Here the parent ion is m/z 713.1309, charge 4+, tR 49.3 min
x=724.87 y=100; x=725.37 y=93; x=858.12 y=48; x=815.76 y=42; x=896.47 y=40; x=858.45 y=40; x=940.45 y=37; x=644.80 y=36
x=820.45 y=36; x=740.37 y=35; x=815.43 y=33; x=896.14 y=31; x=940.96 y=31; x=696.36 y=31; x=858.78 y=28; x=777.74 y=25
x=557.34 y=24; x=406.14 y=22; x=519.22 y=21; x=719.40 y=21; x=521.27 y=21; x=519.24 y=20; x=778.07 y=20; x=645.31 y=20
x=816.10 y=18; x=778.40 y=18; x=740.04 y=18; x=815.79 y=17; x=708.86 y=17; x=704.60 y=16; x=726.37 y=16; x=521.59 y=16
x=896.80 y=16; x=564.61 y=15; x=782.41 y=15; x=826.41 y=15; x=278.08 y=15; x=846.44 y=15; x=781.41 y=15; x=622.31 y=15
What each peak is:
724.87	y_13^2
858.12	y_22^3 or b_15^2
815.76	y_21^3
896.47	y_23^3
644.80	b_10^2
820.45	y_7
740.37	y_19^3
696.36	y_12^2
406.14	b_3
519.22	b_4
719.40	y_6
778.07	y_20^3
708.86	prec-H2O^4
521.59	y_14^3
564.61	y_15^3
278.08	b_2
846.44	y_15^2
781.41	y_14^2
Candidate: YNQLIRIEEELGGEAKWTTAMLRK
Match confidence: very high
Modified residues: none; Precursor mass error: +1.4 ppm; Intensity explained: 49%; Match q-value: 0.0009; Protein match: phosphopyruvate hydratase (eno02, Q9LEK7); Residues: 408-431; Precursor neutral mass: 2848.494 Da; Residues the ladder does not order: R6-E9, G13-W17, T19-K24

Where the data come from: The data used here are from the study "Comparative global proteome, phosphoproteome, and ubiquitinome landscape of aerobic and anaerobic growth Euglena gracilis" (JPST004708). The biological source of the sample is Euglena gracilis. Conditions of this sample: strain: NIES-48; material: cells; treatment: anaerobic (sealed, dark, no shaking, 2 days); medium: nitrogen-free modified Cramer-Myers medium pH 3.5; extract: K-epsilon-GG ubiquitin remnant peptide enrichment; method: timsTOF HT, 60 min gradient, DDA. The proteins underwent trypsin digestion. Fragments were measured at unit resolution, so match them within 0.5 m/z.